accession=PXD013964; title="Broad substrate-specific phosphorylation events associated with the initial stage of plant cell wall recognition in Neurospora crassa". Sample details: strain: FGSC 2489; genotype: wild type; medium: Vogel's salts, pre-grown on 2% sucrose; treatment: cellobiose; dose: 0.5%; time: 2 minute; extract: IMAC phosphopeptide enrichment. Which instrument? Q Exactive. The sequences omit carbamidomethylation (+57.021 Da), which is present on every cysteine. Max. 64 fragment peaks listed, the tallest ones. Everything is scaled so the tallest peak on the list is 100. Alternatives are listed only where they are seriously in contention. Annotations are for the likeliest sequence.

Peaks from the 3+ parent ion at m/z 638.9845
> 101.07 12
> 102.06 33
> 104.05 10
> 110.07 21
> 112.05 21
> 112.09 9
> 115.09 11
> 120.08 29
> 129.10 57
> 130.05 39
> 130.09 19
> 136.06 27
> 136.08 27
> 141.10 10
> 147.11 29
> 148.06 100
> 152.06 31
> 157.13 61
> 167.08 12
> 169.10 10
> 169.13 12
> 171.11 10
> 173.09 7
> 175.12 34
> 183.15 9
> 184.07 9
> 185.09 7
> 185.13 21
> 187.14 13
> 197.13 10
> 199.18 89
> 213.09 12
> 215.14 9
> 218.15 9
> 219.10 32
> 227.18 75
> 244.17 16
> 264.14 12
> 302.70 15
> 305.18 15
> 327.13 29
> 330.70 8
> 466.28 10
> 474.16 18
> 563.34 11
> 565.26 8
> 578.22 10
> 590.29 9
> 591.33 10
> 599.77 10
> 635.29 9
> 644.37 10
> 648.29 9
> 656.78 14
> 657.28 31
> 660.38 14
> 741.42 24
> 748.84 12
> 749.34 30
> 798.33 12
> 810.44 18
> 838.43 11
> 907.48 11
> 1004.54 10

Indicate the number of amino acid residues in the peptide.
Its length is 17 residues.

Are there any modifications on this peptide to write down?
Yes, this peptide carries oxidation on M7 and phosphorylation on S10.

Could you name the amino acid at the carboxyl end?
K, lysine.

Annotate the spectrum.
102.06 [imm E], 104.05 [imm M], 129.10 [y1-H2O+], 130.09 [y1-NH3+], 147.11 [y1+], 199.18 [a2+], 218.15 [y2+], 227.18 [b2+], 305.18 [y3+], 327.13 [internal PDN], 474.16 [internal PDNM(+15.99)], 644.37 [y6+], 741.42 [y7+], 810.44 [y8-H3PO4+], 907.48 [y9-H3PO4+], 1004.54 [y10-H3PO4+]

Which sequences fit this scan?
ILLPDNM(+15.99)PPS(+79.97)PPLESAK
Est. probability: 0.90

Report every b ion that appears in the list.
b2.